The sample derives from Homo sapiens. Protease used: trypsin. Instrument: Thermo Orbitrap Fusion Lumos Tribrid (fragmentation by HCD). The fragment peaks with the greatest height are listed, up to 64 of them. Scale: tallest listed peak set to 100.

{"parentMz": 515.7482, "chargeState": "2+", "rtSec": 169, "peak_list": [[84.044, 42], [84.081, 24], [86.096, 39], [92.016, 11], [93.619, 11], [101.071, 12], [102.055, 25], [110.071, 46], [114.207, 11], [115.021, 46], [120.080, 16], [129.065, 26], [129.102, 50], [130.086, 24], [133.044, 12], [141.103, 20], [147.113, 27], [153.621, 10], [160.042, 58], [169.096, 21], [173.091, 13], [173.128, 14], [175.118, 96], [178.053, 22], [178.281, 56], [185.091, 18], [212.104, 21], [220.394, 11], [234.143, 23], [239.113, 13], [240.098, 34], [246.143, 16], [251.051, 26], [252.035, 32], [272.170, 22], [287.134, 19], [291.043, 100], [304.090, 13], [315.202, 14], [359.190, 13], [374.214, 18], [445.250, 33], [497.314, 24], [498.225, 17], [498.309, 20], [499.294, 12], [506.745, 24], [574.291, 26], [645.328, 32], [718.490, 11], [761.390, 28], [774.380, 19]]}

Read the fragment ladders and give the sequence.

A precursor at m/z 515.7482 with charge 2+ means a neutral mass of 1029.482 Da.

y ladder, starting at 19.018 for water plus a proton, read from the C-terminus:
y1 175.118: +156.100 = R
y3 374.214: +199.096 = a gap (could be A + Q, in either order)
y4 445.250: +71.036 = A
y5 574.291: +129.041 = E
y6 645.328: +71.037 = A
y7 774.380: +129.052 = E
How far from the last y ion to MH+? 256.11 = a mass that would fit Q + Q

Together the steps give [gap 256.11]EAEA[gap 199.096]R, with each open stretch written as its mass.

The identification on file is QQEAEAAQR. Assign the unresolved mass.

256.11 = QQ (calculated 256.117)
199.096 = AQ (calculated 199.096)
Total: 1029.484 Da calculated, 1029.482 Da from the precursor.

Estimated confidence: 99%
Peaks accounted for: [(175.12, "y1"), (374.21, "y3"), (445.25, "y4"), (574.29, "y5"), (645.33, "y6"), (774.38, "y7"), (239.11, "b2-H2O"), (240.10, "b2-NH3"), (101.07, "a1"), (506.75, "p-H2O++"), (84.04, "Imm-E-H2O"), (102.06, "Imm-E")]